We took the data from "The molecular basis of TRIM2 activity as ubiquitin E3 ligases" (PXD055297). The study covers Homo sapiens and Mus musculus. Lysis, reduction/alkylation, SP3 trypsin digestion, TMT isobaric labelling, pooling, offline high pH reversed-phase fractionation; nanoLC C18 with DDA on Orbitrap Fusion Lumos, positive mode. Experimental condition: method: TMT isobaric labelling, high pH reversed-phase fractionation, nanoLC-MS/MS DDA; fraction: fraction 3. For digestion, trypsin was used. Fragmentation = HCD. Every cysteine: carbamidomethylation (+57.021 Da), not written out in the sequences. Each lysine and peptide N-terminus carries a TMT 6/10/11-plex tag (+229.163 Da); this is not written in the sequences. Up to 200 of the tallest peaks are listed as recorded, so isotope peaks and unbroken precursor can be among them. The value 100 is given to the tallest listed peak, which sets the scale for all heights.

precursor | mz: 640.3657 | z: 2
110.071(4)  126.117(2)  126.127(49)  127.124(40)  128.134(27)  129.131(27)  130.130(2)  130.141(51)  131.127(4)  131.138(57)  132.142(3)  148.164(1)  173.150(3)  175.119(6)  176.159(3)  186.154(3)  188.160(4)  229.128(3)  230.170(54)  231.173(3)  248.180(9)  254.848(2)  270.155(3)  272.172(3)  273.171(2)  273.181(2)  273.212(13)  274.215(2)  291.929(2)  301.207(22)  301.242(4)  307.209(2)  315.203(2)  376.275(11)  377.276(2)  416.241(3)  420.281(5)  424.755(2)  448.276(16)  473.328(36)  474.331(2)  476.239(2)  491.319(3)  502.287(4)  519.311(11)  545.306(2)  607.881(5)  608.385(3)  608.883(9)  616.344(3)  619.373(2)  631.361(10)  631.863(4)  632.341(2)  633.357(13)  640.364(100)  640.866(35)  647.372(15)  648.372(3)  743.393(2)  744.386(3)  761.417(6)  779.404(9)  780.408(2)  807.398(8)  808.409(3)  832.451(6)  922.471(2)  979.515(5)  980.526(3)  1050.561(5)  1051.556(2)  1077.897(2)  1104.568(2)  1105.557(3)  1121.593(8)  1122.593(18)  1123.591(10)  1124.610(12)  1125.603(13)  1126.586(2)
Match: AFAQCPK [very high, 99%]
Modified residues: only the fixed ones
Chemical formula: C52[13C]8H96N12[15N]2O14S
Annotated peaks: 126.117 reporter ion | 126.127 reporter ion | 127.124 reporter ion | 128.134 reporter ion | 129.131 reporter ion | 130.130 reporter ion | 130.141 reporter ion | 131.138 reporter ion | 132.142 reporter ion isotope | 230.170 whole tag | 231.173 whole tag isotope | 273.212 a1 | 274.215 a1 isotope | 301.207 b1 | 376.275 y1 | 377.276 y1 isotope | 420.281 a2 | 448.276 b2 | 473.328 y2 | 474.331 y2 isotope | 491.319 a3 | 519.311 b3 | 619.373 a4 | 631.361 prec-H2O(2+) | 631.863 prec-H2O(2+) isotope | 633.357 y3 | 640.364 prec(2+) | 640.866 prec(2+) isotope | 647.372 b4 | 648.372 b4 isotope | 744.386 y4-NH3 | 761.417 y4 | 779.404 a5 | 780.408 a5 isotope | 807.398 b5 | 832.451 y5 | 979.515 y6 | 980.526 y6 isotope